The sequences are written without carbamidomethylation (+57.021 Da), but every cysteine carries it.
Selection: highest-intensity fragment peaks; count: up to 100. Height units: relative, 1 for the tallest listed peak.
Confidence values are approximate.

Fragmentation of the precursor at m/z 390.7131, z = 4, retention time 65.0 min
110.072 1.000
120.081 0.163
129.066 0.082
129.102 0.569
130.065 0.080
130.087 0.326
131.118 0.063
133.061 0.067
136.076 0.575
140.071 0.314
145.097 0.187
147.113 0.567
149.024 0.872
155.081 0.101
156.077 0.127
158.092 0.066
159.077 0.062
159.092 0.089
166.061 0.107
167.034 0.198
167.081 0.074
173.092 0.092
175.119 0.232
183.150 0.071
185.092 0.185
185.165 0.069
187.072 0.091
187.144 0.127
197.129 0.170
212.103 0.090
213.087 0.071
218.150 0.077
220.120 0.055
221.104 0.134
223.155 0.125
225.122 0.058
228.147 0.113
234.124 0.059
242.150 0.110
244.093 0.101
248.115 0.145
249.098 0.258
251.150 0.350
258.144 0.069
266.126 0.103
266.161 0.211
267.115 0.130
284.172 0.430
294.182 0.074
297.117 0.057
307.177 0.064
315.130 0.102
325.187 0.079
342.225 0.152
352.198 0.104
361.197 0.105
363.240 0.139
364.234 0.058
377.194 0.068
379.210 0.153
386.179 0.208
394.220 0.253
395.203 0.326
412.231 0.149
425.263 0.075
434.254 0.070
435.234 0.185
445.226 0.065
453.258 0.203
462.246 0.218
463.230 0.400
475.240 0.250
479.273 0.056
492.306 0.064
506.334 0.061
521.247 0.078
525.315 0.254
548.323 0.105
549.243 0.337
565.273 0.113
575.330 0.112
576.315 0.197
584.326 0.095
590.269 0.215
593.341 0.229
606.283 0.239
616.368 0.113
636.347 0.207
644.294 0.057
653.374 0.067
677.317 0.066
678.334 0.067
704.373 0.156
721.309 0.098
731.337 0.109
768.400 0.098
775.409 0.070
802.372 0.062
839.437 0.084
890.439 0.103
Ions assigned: y1 = 147.113; y2 = 284.172; y3 = 412.231; y4 = 525.315; y5 = 653.374; y6 = 768.400; y7 = 839.437; b5 = 593.341; y1-18 = 129.102; y1-17 = 130.087; y2-18 = 266.161; y3-18 = 394.220; y3-17 = 395.203; y5-17 = 636.347; b2-18 = 212.103; b2-17 = 213.087; b3-18 = 325.187; b4-18 = 462.246; b4-17 = 463.230; b5-18 = 575.330; b5-17 = 576.315; b6-17 = 704.373; b6-18^2 = 352.198; b7-17 = 775.409; b8-17 = 890.439; b8-18^2 = 445.226; int QAD = 315.130; int IHL = 364.234; int HLQ = 379.210; immonium H = 110.072
Proposed peptides:
#1 QTIHLQADQLQHK - 99%
Modified residues: none
Elemental formula: C67H110N22O21
Calculated monoisotopic mass: 1558.8216 Da
Mass error: +1.1 ppm
Explained intensity: 41%
Protein match: BRCA2-interacting transcriptional repressor EMSY (EMSY, Q7Z589)
Location: 978-990
Order not fixed by the main ion series: Q1-L5

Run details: Origin (species): Homo sapiens. Method study testing whether an ultra-tolerant (±500 Da) Sequest database search can assign the many unmatched MS/MS spectra in shotgun proteomics as peptides carrying known or unknown modifications. A deep HEK293T cell proteome dataset, fractionated into 12 fractions each acquired twice, served as test data. Recorded for this sample: strain: HEK293T; material: cells; method: Q Exactive, data-dependent MS/MS. Enzymatic digestion was performed using trypsin. Dissociation method: HCD.